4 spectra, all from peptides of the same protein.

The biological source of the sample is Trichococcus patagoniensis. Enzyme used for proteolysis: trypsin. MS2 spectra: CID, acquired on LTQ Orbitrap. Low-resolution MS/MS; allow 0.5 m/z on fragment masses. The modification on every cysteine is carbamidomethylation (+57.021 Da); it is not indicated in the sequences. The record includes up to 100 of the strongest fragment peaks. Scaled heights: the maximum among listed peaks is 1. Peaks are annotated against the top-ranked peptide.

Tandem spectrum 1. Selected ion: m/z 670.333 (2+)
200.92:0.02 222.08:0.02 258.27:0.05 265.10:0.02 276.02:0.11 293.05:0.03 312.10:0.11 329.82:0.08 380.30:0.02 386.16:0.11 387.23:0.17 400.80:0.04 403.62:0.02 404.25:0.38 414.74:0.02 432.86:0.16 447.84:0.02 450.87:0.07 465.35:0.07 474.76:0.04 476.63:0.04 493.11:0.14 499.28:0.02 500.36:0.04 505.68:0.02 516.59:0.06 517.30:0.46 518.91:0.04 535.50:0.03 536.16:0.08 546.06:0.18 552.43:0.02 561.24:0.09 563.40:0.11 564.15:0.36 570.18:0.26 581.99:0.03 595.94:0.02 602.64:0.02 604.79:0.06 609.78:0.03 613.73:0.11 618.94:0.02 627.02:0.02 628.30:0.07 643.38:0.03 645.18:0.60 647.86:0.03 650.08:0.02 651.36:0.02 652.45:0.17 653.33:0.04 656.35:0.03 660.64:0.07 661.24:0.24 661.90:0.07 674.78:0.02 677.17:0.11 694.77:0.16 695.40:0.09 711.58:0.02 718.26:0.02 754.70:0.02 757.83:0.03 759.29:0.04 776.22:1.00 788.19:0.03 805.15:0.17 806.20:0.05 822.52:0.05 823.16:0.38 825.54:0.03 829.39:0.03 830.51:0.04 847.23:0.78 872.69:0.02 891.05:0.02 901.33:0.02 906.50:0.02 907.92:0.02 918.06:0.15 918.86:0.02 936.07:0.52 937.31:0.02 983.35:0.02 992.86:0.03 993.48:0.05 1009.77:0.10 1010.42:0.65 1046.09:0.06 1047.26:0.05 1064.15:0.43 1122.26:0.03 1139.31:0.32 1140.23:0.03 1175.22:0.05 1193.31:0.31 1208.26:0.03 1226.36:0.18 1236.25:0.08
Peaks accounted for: b2 at 200.92, y2 at 276.02, b3-H2O at 312.10, y3-H2O at 386.16, y3 at 404.25, b4 at 493.11, y4 at 517.30, a5 at 536.16, b5-H2O at 546.06, y9-H2O 2+ at 561.24, b5 at 564.15, y9 2+ at 570.18, y10 2+ at 613.73, y5 at 645.18, p-H2O 2+ at 661.24, b6-H2O at 677.17, y6-NH3 at 759.29, y6 at 776.22, b7-H2O at 805.15, b7 at 823.16, y7 at 847.23, b8 at 936.07, y8 at 1010.42, b9 at 1064.15, y9-NH3 at 1122.26, y9 at 1139.31, y9 13C at 1140.23, b10 at 1193.31, y10 at 1226.36
Peptide call: LSEYAMQLQEK
Confidence in the match: 99%
Competing matches: none

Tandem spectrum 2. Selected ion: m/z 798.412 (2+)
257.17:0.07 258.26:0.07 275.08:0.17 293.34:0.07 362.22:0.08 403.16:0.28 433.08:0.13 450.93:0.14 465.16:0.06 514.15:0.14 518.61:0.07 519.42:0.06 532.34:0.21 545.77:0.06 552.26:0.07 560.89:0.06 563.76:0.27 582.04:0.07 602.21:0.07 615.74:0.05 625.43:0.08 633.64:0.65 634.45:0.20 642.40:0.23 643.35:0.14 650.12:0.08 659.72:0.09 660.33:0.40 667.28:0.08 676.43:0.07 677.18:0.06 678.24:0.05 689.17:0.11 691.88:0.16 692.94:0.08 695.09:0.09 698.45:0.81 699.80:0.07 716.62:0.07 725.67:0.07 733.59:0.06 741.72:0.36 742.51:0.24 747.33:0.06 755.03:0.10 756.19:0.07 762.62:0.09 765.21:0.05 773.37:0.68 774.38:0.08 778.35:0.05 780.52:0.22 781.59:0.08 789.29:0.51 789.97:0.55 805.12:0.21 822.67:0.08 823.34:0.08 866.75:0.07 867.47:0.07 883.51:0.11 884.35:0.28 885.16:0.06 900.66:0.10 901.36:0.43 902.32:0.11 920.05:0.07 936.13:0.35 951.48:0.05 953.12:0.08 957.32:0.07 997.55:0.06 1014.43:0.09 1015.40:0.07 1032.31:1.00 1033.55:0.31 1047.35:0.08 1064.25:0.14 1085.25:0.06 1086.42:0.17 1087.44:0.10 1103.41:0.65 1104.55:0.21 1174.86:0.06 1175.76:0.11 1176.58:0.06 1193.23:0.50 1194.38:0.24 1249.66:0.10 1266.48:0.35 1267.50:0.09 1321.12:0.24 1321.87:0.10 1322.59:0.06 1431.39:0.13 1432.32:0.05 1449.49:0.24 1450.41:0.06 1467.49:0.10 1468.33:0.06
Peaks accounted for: y2 at 275.08, y3 at 403.16, a4 at 465.16, y4-H2O at 514.15, y4 at 532.34, y9 2+ at 552.26, y10 2+ at 633.64, y5 at 660.33, b6 at 695.09, y11 2+ at 698.45, y12 2+ at 741.72, y6 at 773.37, y6 13C at 774.38, p-H2O 2+ at 789.29, b7-H2O at 805.12, b7 at 823.34, y7-NH3 at 884.35, y7-NH3 13C at 885.16, y7 at 901.36, y7 13C at 902.32, b8 at 936.13, y8-H2O at 1014.43, y8 at 1032.31, b9-NH3 at 1047.35, b9 at 1064.25, y9-NH3 at 1086.42, y9-NH3 13C at 1087.44, y9 at 1103.41, y9 13C at 1104.55, b10 at 1193.23, b10 13C at 1194.38, y10 at 1266.48, y10 13C at 1267.50, b12-H2O at 1431.39, b12-H2O 13C at 1432.32, b12 at 1449.49, b12 13C at 1450.41
Peptide call: LSEYAMQLQEKQK
Confidence in the match: 99%
Competing matches: none

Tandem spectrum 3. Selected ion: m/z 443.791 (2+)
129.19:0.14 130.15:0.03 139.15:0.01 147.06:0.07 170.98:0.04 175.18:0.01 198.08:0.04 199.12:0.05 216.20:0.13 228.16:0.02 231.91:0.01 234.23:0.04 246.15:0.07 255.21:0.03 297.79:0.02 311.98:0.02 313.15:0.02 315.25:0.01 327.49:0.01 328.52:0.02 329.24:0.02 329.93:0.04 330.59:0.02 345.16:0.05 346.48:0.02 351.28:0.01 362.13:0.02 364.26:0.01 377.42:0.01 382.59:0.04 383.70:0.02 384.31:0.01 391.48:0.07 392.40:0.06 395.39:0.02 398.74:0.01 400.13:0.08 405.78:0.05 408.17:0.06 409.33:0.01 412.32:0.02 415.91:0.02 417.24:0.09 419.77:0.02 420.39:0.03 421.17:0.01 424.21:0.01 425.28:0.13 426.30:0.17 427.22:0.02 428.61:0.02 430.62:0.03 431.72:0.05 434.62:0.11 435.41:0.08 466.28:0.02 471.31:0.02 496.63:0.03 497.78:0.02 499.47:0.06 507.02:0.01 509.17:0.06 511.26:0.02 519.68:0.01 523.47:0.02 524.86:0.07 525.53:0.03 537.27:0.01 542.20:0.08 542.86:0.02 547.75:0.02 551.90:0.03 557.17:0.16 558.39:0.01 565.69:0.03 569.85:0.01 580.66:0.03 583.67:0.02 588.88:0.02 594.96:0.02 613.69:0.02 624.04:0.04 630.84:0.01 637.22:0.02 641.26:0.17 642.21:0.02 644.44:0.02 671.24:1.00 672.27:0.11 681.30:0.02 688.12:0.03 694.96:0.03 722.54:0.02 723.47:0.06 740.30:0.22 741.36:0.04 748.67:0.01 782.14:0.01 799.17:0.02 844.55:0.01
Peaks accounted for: y1 at 147.06, b2-H2O at 198.08, b2-NH3 at 199.12, b2 at 216.20, y2 at 246.15, b3-H2O at 311.98, b3-NH3 at 313.15, b3 at 329.93, y3 at 345.16, y7 2+ at 400.13, b4-H2O at 425.28, b4-NH3 or y4-H2O at 426.30, p-H2O 2+ at 434.62, b5 at 542.20, y5 at 557.17, b6 at 641.26, b6 13C at 642.21, y6 at 671.24, y6 13C at 672.27, b7 at 740.30, b7 13C at 741.36
Peptide call: SKNLVVVK
Confidence in the match: 99%
Competing matches: none

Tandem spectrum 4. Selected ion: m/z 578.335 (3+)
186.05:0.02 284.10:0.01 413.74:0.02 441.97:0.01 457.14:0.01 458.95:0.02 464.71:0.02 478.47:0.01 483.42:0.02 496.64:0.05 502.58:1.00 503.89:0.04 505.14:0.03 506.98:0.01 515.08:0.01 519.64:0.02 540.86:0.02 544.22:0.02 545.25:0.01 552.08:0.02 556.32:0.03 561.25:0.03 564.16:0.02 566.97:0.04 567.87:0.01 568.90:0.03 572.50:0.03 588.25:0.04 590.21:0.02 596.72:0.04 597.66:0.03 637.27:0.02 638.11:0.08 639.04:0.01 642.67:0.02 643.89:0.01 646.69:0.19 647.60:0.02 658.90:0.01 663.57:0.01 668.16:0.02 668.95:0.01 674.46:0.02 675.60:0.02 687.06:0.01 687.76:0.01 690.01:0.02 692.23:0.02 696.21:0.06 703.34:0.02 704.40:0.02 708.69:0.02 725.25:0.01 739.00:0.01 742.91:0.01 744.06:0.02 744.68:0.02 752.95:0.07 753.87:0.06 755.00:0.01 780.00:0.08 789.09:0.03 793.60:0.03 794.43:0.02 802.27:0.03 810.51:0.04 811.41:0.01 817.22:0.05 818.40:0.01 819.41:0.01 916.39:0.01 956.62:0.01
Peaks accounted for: y13 3+ at 502.58, y5 at 590.21, y11 2+ at 646.69, y12 2+ at 696.21, y6 at 703.34, y13 2+ at 752.95, b14 2+ at 780.00, y14 2+ at 810.51
Peptide call: LDNVVYRLGLASTRR
Confidence in the match: 99%
Competing matches: none

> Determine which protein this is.
Small ribosomal subunit protein uS4 (rpsD, A0A2T5IR70).

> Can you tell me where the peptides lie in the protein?
LSEYAMQLQEK (44-54), LSEYAMQLQEKQK (44-56), LDNVVYRLGLASTRR (95-109), SKNLVVVK (146-153).

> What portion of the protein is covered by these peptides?
Of 203 residues, they cover 36 (18%).